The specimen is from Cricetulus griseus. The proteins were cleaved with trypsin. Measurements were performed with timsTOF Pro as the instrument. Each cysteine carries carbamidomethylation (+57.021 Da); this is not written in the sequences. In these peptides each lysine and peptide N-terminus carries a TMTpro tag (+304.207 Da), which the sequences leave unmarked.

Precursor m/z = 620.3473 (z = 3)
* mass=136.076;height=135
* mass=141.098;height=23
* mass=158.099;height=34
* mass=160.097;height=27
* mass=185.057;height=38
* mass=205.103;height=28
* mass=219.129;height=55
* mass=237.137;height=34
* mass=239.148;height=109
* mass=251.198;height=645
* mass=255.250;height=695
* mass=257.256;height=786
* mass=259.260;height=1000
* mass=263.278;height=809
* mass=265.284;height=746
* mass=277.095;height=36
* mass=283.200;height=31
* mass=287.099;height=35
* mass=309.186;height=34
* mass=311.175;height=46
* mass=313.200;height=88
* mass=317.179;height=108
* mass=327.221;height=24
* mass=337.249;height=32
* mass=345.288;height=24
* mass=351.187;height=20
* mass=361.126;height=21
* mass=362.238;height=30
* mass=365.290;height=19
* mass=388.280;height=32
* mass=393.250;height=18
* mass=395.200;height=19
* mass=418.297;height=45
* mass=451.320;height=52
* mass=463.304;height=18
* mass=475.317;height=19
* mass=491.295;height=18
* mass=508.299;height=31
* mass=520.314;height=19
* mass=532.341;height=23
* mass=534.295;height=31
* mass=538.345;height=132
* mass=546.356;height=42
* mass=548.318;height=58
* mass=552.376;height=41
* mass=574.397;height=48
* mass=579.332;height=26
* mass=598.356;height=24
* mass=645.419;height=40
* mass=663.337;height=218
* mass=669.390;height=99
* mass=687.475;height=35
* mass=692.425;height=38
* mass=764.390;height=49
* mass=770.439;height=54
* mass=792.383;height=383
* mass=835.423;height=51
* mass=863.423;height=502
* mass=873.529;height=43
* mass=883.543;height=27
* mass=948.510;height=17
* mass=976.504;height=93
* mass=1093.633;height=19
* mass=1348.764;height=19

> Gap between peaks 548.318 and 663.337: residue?
Subtraction gives 115.019, which matches the residue mass of aspartate (D) (115.027).

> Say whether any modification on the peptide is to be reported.
No, none.

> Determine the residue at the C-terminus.
Lysine, K.

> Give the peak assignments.
362.238 b1
451.320 y1
520.314 a2
538.345 y2
548.318 b2
663.337 b3
669.390 y3
764.390 a4
770.439 y4
792.383 b4
835.423 a5
863.423 b5
948.510 a6
976.504 b6

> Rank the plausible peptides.
GWDEALLTMSK [confident]

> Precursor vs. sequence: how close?
By calculation the m/z is 620.3458, which means an error of +2.4 ppm.

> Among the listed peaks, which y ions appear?
y1, y2, y3 and y4.